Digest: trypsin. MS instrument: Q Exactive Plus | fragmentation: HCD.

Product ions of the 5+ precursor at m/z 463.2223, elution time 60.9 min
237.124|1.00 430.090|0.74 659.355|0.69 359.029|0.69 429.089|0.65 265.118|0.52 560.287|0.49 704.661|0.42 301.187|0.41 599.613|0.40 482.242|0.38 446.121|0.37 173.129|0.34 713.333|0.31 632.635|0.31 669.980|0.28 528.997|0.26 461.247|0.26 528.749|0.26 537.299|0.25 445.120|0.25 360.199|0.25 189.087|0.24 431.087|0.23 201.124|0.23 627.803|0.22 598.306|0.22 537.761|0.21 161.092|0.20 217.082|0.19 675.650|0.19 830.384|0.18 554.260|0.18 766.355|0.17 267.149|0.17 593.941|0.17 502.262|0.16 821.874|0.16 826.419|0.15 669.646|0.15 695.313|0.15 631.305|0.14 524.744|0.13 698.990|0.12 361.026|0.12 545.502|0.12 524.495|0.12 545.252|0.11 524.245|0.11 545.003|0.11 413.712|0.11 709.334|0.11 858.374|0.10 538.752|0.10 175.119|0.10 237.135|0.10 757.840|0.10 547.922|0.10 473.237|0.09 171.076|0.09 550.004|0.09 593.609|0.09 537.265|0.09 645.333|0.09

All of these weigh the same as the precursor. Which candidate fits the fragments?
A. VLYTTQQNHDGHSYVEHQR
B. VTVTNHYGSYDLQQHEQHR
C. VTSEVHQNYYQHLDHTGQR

C. b and y ions matched to peaks: 2 for A, 5 for B and 17 for C.

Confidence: secure
Peak identities:
704.661 y17^3
599.613 y14^3
482.242 y8^2
173.129 a2
713.333 y6
632.635 y15^3
461.247 y4
360.199 y3
201.124 b2
627.803 y10^2
598.306 y5
537.761 y9-NH3^2
675.650 y16^3
830.384 y13^2
766.355 y12^2
821.874 y13-NH3^2
826.419 y7
413.712 y7^2
709.334 y11^2
175.119 y1
757.840 y12-NH3^2
473.237 y8-H2O^2
537.265 y9-H2O^2